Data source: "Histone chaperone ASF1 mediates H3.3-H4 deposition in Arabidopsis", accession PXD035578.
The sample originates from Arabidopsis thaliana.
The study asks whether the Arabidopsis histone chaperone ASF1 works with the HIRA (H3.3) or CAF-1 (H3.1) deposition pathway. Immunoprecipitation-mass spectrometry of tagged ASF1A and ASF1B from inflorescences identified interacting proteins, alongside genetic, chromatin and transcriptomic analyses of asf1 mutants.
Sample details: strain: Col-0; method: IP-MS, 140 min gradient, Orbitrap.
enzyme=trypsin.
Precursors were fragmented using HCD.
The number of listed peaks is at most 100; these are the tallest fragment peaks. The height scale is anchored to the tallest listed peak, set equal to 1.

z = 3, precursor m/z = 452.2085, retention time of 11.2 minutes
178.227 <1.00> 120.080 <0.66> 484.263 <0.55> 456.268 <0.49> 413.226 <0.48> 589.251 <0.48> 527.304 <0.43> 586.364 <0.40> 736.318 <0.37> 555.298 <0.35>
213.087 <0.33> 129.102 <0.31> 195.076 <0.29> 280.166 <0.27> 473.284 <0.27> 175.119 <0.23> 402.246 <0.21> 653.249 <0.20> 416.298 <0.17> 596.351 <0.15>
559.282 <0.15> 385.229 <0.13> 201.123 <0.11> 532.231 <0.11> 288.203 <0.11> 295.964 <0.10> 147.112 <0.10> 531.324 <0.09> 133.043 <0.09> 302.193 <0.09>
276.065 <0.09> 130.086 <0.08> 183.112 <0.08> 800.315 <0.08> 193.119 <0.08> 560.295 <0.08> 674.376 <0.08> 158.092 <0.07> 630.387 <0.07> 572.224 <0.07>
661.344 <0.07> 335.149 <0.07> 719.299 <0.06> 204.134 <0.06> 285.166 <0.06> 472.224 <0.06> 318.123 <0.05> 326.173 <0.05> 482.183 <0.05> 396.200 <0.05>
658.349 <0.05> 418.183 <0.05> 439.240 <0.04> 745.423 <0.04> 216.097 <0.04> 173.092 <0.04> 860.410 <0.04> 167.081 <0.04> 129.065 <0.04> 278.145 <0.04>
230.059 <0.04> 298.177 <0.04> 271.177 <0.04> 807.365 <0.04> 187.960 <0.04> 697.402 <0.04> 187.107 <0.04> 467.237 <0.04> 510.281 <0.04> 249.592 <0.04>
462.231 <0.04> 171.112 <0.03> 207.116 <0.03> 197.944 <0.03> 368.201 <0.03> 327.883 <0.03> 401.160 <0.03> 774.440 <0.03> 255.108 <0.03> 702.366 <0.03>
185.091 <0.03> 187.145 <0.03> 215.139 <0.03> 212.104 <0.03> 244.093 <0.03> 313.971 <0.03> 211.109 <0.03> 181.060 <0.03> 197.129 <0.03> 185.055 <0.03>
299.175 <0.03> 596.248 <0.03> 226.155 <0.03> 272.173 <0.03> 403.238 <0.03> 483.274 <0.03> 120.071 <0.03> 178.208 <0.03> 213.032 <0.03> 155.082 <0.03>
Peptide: RAGQAAFGNM[Oxidation]C[Carbamidomethyl]R (almost certain, 99%)
Theoretical neutral mass: 1353.6030 Da
Error: +0.5 ppm
Explained intensity: 44%
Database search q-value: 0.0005
Residues the ladder does not order: R1-G3, G8-N9
Peak labels: 120.08 [F immonium], 484.26 [b5], 456.27 [a5], 413.23 [b4], 589.25 [y5-CH4SO], 527.30 [a6], 736.32 [y6-CH4SO], 555.30 [b6], 175.12 [y1], 653.25 [y5], 385.23 [a4], 532.23 [y4-CH4SO], 133.04 [C(cam) immonium], 800.32 [y6], 674.38 [a7], 158.09 [y1-NH3], 335.15 [y2], 285.17 [b3], 318.12 [y2-NH3], 482.18 [y3], 396.20 [b4-NH3], 418.18 [y3-CH4SO], 467.24 [b5-NH3], 207.12 [b4(2+)], 702.37 [b7]